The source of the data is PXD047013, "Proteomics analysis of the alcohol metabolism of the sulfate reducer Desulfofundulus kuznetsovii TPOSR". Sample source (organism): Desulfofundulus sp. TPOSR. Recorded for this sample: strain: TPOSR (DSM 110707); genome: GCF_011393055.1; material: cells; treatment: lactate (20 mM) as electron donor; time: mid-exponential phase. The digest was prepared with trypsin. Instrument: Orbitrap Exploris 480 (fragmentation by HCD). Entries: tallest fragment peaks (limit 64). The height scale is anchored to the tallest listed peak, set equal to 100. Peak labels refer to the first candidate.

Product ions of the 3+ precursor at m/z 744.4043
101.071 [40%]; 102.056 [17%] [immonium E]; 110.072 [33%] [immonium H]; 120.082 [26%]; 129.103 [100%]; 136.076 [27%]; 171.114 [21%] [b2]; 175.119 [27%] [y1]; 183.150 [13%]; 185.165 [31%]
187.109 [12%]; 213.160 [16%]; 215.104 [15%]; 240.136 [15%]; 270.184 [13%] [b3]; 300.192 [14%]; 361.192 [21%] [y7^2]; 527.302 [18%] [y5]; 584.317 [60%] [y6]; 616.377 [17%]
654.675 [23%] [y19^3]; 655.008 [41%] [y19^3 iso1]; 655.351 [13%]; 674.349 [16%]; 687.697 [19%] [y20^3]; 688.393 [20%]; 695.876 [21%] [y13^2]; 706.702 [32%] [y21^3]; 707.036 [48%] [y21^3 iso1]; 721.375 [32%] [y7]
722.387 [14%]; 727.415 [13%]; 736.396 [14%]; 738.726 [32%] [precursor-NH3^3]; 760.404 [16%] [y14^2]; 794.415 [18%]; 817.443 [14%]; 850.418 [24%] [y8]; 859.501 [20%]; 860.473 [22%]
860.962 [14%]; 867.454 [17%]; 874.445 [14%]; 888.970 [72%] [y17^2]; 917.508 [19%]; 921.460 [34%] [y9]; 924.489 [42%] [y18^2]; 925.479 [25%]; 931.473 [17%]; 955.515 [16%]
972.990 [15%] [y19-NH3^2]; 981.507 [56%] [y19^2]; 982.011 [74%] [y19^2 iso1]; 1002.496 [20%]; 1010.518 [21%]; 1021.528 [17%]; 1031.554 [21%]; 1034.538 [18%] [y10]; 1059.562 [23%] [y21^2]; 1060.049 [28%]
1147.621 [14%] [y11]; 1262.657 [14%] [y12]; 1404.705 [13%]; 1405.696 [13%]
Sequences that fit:
  IGVNAGSLEKDLLAEHGGPTPR	very strong, 99%
PTMs: none
Chemical formula: C96H159N29O32
Calculated monoisotopic mass: 2230.1706 Da
Matched intensity: 54%
Bond coverage: 16 of 21
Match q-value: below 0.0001
Residues whose order the peaks leave open: G6-L8, G18-P21